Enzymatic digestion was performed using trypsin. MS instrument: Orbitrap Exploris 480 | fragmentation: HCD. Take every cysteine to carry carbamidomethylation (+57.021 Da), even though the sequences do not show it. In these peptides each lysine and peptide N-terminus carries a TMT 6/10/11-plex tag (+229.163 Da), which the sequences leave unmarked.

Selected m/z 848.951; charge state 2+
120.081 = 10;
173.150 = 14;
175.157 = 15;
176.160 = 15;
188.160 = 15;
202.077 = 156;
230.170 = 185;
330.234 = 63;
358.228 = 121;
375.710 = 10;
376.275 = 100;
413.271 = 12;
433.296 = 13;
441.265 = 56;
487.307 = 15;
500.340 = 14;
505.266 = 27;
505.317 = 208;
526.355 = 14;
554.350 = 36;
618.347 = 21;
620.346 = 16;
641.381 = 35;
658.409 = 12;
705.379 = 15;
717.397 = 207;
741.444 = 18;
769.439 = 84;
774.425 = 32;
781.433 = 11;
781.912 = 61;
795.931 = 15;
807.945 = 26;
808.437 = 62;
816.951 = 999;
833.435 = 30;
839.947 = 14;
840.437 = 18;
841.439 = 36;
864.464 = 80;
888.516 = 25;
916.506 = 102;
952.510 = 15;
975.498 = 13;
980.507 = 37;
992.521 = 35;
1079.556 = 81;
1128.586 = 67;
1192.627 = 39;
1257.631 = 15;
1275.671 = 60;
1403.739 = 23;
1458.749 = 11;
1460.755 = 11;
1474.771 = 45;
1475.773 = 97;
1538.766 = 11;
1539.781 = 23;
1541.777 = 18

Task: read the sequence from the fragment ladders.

The precursor ion (m/z 848.951, charge 2+) has a neutral mass of 1695.887 Da.

Take water plus a proton (19.018) as the start and read the y series from the C-terminus:
y1 376.275: +357.257 = K(+229.16)
y2 505.317: +129.042 = E
y3 620.346: +115.029 = D
y4 717.397: +97.051 = P
y5 864.464: +147.067 = F
y6 992.521: +128.057 = Q
y7 1079.556: +87.035 = S
Remaining mass between the last y ion and MH+: 617.34 = an open gap

b series from the N-terminal end, starting value H+ (1.007):
b1 358.228: +357.221 = Q with the terminal +229.16
b2 505.266: +147.038 = M(+15.99)
b3 618.347: +113.081 = L/I
b4 705.379: +87.032 = S
b5 833.435: +128.056 = Q
b6 980.507: +147.072 = F

The peptide in the match is QM(ox)LSQFPDEK, at 1695.891 Da by calculation. The masses do not tell L from I, so that choice is not read from the ladders.

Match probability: 0.99
Fragment annotation:
120.08,immonium F
230.17,cleaved tag
330.23,a1
358.23,b1
376.28,y1
441.27,b2-64
487.31,y2-18
505.27,b2
505.32,y2
554.35,b3-64
618.35,b3
620.35,y3
641.38,b4-64
705.38,b4
717.40,y4
769.44,b5-64
816.95,parent-64^2
833.44,b5
839.95,parent-18^2
840.44,parent-17^2
864.46,y5
916.51,b6-64
952.51,a6
975.50,y6-17
980.51,b6
992.52,y6
1079.56,y7
1128.59,b8-64
1257.63,b9-64
1275.67,y9-64